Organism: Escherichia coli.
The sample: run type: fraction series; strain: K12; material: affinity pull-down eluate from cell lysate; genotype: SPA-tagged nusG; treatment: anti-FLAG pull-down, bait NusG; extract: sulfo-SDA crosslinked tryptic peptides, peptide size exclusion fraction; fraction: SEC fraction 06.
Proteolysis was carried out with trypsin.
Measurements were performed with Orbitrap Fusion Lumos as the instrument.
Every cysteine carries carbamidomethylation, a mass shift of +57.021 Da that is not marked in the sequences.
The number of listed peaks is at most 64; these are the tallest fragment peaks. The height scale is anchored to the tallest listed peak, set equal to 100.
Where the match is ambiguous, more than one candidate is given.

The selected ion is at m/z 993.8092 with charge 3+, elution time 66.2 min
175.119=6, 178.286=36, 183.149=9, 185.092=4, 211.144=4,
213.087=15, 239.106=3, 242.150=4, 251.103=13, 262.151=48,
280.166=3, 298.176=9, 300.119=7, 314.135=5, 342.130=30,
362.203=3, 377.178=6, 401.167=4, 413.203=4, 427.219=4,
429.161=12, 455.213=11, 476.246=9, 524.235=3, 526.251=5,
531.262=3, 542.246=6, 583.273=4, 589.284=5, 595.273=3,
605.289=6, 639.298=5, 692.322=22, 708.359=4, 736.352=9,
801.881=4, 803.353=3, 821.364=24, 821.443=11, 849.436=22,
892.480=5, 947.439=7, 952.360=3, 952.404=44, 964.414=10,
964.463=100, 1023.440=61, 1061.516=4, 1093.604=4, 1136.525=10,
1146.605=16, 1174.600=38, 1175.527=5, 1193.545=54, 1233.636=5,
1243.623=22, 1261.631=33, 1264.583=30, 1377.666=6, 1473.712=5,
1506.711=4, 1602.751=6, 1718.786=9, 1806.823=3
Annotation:
- y1 +R, 175.119
- y2 +S, 262.151
- y3 +D, 377.178
- y4 +V, 476.246
- y5 +E, 605.289
- y6 +S, 692.322
- y7 +E, 821.364
- y8 +M, 952.404
- y9 +A, 1023.440
- y10 +L, 1136.525
- y11 +G, 1193.545
- y12 +A, 1264.583
- y13 +L, 1377.666
- y14 +E, 1506.711
- y16 +PD, 1718.786
- b5, 589.284
- b6 +F, 736.352
- b7 +I, 849.436
- b8 +D, 964.463
- b9 +P, 1061.516
- b9(2+), 531.262
- b10 +I, 1174.600
- b11 +S, 1261.631
- b13 +PD, 1473.712
- b14 +E, 1602.751
- b14(2+), 801.881
- y7-H2O, 803.353
- y11-H2O, 1175.527
- b8-NH3, 947.439
- b11-H2O, 1243.623
- a6, 708.359
- a7, 821.443
- a10, 1146.605
- a11, 1233.636
- internal PI-CO, 183.149
- internal SP, 185.092
- internal PI, 211.144
- internal DP, 213.087
- internal LAG, 242.150
- internal PIS-H2O, 280.166
- internal PIS, 298.176
- internal SPD, 300.119
- internal PDE, 342.130
- internal DPIS, 413.203
- internal SPDE, 429.161
- internal PDEL, 455.213
- internal PDELA, 526.251
- internal PDELAG, 583.273
- internal PISPDE, 639.298
Interpretation: RGFNNFIDPISPDELAGLAMESEVDSR (prob. 0.99)
Modifications: none
Calculated monoisotopic mass: 2978.4080 Da
Precursor error: -0.7 ppm
Explained intensity: 88%
Backbone bonds with an ion: 21 of 26
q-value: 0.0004
Protein match: Ribosomal protein uL16 3-hydroxylase (roxA, P27431)
Position in protein: 26-52
Organism: Escherichia coli
Measured neutral mass: 2978.406 Da